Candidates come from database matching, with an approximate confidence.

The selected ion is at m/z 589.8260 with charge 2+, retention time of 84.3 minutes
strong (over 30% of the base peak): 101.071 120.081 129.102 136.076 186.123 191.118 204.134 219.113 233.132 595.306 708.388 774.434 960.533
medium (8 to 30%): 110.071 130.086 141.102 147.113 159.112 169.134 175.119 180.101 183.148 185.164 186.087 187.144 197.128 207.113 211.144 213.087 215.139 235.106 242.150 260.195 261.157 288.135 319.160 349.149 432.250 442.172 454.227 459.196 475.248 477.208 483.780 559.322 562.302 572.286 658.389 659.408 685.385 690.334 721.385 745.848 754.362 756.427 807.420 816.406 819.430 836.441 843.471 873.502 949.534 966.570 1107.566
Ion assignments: imm. Q 101.071 | imm. F 120.081 | y1-18 129.102 | y1-17 130.086 | y1 147.113 | a2 191.118 | b2 219.113 | y2 260.195 | b3-18 288.135 | y6 659.408 | y7-18 756.427 | y7 774.434 | y8 873.502 | y9 960.533
Top hit: AFSVDGQTILK, probability 99%
Formula: C53H87N13O17
Theoretical neutral mass: 1177.6343 Da
Mass error: +2.7 ppm
Share of listed intensity explained: 31%
Cleavages seen: 6 of 10
Residues whose order the peaks leave open: A1-F2, G6-I9

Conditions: Peptides were generated by digestion with trypsin. Acquired on Orbitrap Exploris 480 with HCD.